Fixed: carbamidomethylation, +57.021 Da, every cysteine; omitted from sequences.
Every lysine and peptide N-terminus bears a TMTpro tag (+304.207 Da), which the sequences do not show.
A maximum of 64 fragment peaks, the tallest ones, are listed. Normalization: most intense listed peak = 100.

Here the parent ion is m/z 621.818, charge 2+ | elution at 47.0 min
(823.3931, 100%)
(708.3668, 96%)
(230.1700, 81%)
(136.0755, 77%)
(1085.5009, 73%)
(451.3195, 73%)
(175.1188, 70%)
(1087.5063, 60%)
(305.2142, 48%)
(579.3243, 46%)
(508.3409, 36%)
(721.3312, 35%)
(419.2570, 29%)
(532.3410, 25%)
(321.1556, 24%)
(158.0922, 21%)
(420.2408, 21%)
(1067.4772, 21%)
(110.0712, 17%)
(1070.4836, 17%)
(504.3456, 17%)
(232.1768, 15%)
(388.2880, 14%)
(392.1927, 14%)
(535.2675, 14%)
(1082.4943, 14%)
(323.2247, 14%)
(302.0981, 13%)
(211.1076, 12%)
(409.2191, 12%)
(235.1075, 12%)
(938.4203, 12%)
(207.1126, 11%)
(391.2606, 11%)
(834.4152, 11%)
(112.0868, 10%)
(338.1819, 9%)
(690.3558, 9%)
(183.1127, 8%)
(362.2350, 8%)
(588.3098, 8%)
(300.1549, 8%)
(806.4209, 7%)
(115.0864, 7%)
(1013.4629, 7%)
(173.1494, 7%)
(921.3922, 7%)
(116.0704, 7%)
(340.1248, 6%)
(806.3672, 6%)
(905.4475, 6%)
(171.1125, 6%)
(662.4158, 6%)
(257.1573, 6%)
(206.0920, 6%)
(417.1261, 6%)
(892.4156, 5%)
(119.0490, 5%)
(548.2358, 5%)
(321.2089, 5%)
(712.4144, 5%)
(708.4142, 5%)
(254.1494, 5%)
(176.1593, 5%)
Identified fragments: y7 823.39, y6 708.37, imm. Y 136.08, y1 175.12, whole tag 305.21, y5 579.32, b4 721.33, y2-17 321.16, y1-17 158.09, b1 420.24, y3-17 392.19, b2 535.27, int. DEG 302.10, y3 409.22, int. AY 235.11, int. AY-28 207.11, b5 834.42, imm. R-17 112.09, y2 338.18, y6-18 690.36, int. EGI 300.15, a5 806.42, y7-17 806.37, b6 905.45, int. GI 171.11
Possible identities: {"N(deam)DEGIAYR": "very high"}
Modified residues: deamidation on N1 | Chemical formula: C47[13C]7H84N12[15N]2O19 | Explained intensity: 51% | Backbone bonds with an ion: 7 of 7 | Protein match: Peroxiredoxin-2 (Prdx2, Q61171) | Position in protein: 120-127 | Observed mass: 1241.621 Da | Order not fixed by the main ion series: none

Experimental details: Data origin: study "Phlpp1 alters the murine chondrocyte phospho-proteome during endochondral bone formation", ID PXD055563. The analysed material came from Mus musculus. Recorded for this sample: material: chondrocytes; extract: total protein (unenriched); fraction: 06. The proteins had been digested by trypsin. Instrument for these spectra: Orbitrap Fusion Lumos.